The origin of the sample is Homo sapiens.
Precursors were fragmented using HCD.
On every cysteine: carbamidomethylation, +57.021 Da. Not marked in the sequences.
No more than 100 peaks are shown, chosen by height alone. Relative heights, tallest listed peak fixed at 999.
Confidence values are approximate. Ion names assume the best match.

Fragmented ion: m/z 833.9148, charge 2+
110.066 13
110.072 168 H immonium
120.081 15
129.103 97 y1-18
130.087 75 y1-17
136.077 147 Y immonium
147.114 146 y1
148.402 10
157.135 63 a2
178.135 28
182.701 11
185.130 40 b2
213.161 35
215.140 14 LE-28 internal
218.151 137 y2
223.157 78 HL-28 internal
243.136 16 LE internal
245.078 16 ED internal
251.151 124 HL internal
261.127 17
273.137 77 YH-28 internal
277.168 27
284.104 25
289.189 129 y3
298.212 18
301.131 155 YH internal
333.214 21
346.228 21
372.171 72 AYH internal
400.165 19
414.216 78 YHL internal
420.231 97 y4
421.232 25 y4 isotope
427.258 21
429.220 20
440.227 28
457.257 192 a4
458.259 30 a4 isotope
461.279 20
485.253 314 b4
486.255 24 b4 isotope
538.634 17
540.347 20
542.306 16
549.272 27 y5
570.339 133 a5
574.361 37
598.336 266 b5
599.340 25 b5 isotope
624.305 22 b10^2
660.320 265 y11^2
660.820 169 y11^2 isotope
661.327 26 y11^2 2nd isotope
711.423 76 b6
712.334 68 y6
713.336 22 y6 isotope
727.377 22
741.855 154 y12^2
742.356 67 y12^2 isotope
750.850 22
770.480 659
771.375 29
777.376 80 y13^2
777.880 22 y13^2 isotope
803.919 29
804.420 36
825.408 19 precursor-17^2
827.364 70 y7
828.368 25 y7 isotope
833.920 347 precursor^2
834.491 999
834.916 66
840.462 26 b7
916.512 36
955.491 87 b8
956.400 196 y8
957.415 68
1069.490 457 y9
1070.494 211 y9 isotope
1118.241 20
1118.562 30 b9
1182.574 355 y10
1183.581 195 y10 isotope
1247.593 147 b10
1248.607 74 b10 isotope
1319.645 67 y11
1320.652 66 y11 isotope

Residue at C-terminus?
K = lysine.

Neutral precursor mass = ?
Applying (m/z − 1.00728) × 2 yields 1665.815 Da.

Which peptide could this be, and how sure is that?
IAYHLLEDYEMAAK (0.99)